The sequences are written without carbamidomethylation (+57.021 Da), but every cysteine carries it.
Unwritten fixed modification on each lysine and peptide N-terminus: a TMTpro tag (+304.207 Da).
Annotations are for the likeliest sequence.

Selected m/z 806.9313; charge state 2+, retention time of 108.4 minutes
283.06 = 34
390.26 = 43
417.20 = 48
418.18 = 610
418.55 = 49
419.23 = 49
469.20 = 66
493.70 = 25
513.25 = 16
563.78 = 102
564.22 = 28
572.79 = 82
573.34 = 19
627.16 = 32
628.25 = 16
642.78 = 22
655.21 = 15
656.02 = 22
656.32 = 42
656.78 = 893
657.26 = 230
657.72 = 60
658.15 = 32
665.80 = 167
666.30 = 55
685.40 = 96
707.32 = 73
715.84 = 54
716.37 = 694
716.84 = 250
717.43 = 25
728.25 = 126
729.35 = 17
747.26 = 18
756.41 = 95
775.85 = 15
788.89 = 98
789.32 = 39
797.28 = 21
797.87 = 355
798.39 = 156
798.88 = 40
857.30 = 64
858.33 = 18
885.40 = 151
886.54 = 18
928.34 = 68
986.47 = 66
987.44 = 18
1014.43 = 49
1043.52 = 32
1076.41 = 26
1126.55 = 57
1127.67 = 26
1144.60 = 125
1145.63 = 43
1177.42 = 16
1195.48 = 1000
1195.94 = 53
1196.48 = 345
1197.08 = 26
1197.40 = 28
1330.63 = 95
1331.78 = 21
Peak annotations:
- 283.06: y(2)
- 390.26: a(1)
- 418.18: b(1)
- 469.20: y(3)
- 627.16: y(5)
- 628.25: y(5) 13C
- 657.26: a(4)
- 685.40: b(4)
- 728.25: y(6)
- 729.35: y(6) 13C
- 756.41: b(5)
- 797.87: precursor-H2O²⁺
- 857.30: y(7)
- 858.33: y(7) 13C
- 885.40: b(6)
- 886.54: b(6) 13C
- 928.34: y(8)
- 986.47: b(7)
- 987.44: b(7) 13C
- 1043.52: b(8)
- 1126.55: b(9)-H2O
- 1127.67: b(9)-H2O 13C
- 1144.60: b(9)
- 1145.63: b(9) 13C
- 1195.48: y(11)
- 1330.63: b(10)
- 1331.78: b(10) 13C
Proposed sequence: IPGIAETGTWTY, confident, 99%
Mods: only the fixed ones
Elemental formula: C69[13C]7H114N14[15N]2O22
Monoisotopic mass: 1611.8469 Da
Mass error: +0.7 ppm
Explained intensity: 48%
Backbone bonds with an ion: 8 of 11
Protein match: VWFA domain-containing protein (LOC715292, F6Q2F7)
Residues: 601-612
Species: Macaca mulatta
Observed mass: 1611.848 Da

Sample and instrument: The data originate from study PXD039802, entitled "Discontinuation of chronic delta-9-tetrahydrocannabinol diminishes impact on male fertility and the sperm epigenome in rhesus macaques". Species: Macaca mulatta. Conditions of this sample: run type: fraction series; material: seminal fluid; mixed conditions: pre-THC, moderate THC, heavy THC and post-discontinuation samples plus pooled reference. Enzyme: trypsin. Spectra from Orbitrap Fusion. Fragment m/z values are accurate only to about 0.5.